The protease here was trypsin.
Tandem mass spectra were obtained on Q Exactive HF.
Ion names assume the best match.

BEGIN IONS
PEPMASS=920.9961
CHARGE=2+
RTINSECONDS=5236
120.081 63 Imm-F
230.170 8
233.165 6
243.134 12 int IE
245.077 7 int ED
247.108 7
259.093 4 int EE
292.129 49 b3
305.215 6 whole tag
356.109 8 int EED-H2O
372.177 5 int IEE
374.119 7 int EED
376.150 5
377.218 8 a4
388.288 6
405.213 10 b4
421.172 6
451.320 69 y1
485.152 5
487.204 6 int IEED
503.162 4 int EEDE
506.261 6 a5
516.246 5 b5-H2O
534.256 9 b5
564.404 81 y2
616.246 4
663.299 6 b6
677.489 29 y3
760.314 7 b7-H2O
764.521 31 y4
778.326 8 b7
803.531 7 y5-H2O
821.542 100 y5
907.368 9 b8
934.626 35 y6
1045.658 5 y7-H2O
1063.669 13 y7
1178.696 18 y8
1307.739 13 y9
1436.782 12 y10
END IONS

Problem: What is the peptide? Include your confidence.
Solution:
* SGFIEEDELGSILK[+304.2071]: almost certain, 99%

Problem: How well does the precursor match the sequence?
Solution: The expected m/z is 920.9968, making the error -0.8 ppm.

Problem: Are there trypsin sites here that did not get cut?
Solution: Missed cleavages: none.